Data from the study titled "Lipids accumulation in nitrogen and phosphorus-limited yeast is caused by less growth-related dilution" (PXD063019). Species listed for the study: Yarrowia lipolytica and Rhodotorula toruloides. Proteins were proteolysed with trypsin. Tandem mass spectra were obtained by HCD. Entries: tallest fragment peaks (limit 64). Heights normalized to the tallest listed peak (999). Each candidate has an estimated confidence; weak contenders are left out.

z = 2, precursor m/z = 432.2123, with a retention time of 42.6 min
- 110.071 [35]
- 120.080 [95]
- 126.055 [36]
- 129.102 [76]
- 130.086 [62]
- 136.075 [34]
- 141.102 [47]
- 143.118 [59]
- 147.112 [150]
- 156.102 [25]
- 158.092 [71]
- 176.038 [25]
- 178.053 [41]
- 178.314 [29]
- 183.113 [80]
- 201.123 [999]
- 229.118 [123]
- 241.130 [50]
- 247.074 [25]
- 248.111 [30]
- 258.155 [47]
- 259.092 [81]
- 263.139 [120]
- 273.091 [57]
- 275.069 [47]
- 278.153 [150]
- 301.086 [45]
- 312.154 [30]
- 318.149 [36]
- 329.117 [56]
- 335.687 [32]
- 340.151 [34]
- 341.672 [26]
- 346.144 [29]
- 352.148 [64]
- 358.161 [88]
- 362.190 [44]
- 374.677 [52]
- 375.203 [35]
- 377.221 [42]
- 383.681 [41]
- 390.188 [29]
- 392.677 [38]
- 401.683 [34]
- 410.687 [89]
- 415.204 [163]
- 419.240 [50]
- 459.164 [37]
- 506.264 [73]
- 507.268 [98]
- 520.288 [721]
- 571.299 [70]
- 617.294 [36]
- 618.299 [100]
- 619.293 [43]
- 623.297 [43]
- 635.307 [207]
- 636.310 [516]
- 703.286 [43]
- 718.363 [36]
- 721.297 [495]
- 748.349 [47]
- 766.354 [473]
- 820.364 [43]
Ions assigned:
a2 201.123
y5 635.307
y1 147.112
y2 278.153
b2 229.118
b3 358.161
y1-H2O 129.102
y4 506.264
y1-NH3 130.086
y3 377.221
y5-H2O 617.294
b3-H2O 340.151
Interpretation: DLEEVMK [secure]
Modifications: none; Precursor error: -0.7 ppm; Explained intensity: 30%; Observed mass: 862.410 Da; Stretches of unproven order: D1-L2